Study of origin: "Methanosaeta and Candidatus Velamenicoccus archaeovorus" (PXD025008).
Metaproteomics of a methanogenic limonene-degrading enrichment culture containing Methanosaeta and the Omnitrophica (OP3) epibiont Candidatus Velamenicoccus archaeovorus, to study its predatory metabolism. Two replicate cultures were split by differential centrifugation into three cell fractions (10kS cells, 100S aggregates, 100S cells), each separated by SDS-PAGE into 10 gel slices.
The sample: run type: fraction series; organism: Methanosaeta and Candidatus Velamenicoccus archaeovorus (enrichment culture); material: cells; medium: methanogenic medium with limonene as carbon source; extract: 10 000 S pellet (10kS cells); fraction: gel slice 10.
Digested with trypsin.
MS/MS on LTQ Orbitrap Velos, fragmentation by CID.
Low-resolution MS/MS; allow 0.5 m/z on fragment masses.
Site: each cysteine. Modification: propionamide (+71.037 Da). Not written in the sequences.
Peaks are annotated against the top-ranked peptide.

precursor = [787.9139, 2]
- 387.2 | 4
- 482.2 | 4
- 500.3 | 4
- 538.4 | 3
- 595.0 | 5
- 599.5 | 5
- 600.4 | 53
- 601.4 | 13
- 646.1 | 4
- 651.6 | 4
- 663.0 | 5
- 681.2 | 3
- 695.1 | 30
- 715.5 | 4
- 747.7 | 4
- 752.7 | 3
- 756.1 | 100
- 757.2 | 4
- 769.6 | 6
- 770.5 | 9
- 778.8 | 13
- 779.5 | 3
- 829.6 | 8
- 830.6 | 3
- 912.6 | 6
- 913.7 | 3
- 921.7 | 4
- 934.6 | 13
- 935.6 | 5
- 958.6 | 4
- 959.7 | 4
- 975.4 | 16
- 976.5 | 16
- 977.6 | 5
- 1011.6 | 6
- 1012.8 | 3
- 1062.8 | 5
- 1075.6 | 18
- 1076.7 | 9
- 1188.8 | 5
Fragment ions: 387.2 [b4] | 482.2 [b5-H2O] | 500.3 [b5] | 538.4 [y9^2] | 595.0 [y10^2] | 599.5 [b6] | 600.4 [y5] | 601.4 [y5 iso1] | 651.6 [y11^2] | 695.1 [y12^2] | 715.5 [y6] | 752.7 [y13^2] | 778.8 [parent-H2O^2] | 829.6 [y7] | 830.6 [y7 iso1] | 975.4 [b9] | 1075.6 [y9] | 1076.7 [y9 iso1] | 1188.8 [y10]
Best match: ADSLIVM(+15.99)NDPSLKR 0.99
Modifications: oxidation on M7
Calculated mass: 1573.8134 Da
Error: -0.1 ppm
Matched intensity: 49%
Observed mass: 1573.813 Da
Order not fixed by the main ion series: P10-R14